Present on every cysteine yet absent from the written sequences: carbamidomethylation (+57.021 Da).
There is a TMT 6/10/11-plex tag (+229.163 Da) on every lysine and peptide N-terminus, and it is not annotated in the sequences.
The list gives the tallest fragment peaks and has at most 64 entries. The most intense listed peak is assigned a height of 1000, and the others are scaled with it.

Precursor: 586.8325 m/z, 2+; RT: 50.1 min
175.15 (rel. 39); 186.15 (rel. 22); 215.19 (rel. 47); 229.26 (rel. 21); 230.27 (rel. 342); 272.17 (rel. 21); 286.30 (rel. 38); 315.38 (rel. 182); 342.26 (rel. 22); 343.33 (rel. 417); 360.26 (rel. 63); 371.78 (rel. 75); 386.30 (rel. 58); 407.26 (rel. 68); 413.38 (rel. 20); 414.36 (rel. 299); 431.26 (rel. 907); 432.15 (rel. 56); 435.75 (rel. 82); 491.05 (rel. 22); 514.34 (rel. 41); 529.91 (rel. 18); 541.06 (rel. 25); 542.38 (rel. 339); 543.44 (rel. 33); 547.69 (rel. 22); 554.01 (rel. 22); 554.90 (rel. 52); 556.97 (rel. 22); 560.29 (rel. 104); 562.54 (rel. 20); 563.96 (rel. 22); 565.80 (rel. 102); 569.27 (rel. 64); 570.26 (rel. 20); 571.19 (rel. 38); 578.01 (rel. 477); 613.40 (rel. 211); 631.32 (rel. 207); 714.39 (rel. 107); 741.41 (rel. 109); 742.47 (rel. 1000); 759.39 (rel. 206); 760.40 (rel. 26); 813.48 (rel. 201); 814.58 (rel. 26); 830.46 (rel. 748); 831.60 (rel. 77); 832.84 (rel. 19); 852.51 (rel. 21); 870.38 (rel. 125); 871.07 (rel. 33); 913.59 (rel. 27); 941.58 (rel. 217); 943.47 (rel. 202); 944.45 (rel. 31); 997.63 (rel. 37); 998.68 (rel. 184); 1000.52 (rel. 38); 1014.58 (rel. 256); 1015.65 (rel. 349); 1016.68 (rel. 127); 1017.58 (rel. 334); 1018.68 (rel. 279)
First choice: LAQAEAGAGR, probability 99%
Theoretical neutral mass: 1171.6512 Da
Cleavages seen: 9 of 9
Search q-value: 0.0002
Measured neutral mass: 1171.650 Da
Marked peaks:
y(1): 175.15
y(2)-NH3: 215.19
a(1): 315.38
y(4)-H2O: 342.26
b(1): 343.33
y(4): 360.26
a(2): 386.30
b(2): 414.36
y(5): 431.26
y(5) iso1: 432.15
a(3): 514.34
b(3): 542.38
b(3) iso1: 543.44
y(6): 560.29
parent-H2O++: 578.01
b(4): 613.40
y(7): 631.32
y(8)-H2O: 741.41
b(5): 742.47
y(8): 759.39
y(8) iso1: 760.40
b(6): 813.48
b(6) iso1: 814.58
y(9): 830.46
y(9) iso1: 831.60
b(7)-H2O: 852.51
b(7): 870.38
a(8): 913.59
b(8): 941.58
b(9): 998.68

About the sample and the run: The sample originates from Paratrimastix pyriformis. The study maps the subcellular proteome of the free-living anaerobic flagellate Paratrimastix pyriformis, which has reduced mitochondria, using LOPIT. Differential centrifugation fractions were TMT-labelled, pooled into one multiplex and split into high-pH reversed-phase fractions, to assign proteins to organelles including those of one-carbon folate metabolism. Sample conditions: material: cells; tmt channels: differential centrifugation subcellular fractions (LOPIT). The enzyme used for digestion was trypsin. Run on Orbitrap Fusion, fragmented with CID. Fragments were measured at unit resolution, so match them within 0.5 m/z.